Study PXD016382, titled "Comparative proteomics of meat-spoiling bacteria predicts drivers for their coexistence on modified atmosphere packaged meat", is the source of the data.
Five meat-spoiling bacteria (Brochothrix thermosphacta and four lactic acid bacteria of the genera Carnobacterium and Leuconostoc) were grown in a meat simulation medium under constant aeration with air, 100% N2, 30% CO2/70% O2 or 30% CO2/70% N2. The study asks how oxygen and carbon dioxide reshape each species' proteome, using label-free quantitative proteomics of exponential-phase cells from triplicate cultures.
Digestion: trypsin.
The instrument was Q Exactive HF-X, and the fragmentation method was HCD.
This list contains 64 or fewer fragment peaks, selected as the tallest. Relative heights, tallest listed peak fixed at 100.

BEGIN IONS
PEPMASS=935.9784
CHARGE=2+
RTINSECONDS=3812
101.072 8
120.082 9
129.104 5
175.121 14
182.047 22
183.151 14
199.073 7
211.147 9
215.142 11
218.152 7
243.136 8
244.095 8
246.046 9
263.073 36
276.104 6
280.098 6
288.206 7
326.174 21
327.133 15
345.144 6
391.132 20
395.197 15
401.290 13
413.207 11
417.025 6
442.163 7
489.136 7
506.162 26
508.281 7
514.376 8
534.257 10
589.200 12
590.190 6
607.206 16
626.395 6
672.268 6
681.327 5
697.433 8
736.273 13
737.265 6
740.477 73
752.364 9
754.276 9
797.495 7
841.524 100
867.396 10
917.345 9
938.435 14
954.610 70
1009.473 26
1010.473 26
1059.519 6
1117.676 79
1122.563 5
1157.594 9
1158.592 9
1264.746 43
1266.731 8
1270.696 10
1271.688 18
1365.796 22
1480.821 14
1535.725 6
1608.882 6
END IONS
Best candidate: DM[+15.9949]QDTFYITPEILLR (prob. 99%)
Elemental formula: C84H131N19O27S
Theoretical neutral mass: 1869.9183 Da
Matched intensity: 67%
Cleavages seen: 12 of 14
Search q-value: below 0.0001
Explained peaks: 101.072 = Imm-Q; 120.082 = Imm-F; 175.121 = y1; 199.073 = b2-64; 215.142 = IT internal; 244.095 = QD internal; 263.073 = b2; 276.104 = M[+15.9949]Q internal; 288.206 = y2; 327.133 = b3-64; 345.144 = QDT internal; 391.132 = b3; 401.290 = y3; 442.163 = b4-64; 489.136 = b4-17; 506.162 = b4; 514.376 = y4; 589.200 = b5-18; 607.206 = b5; 626.395 = y5-17; 736.273 = b6-18; 740.477 = y6; 754.276 = b6; 841.524 = y7; 917.345 = b7; 954.610 = y8; 1117.676 = y9; 1264.746 = y10; 1365.796 = y11; 1480.821 = y12; 1608.882 = y13
Probably co-isolated: ELMAEAGDKLVLPIDSIAADAFSNDAK (3+, m/z 935.49): 218.152 = y2; 243.136 = b2; 534.257 = y5; 681.327 = y6; 752.364 = y7; 867.396 = y8; 938.435 = y9; 1009.473 = y10; 1122.563 = y11; 1157.594 = b11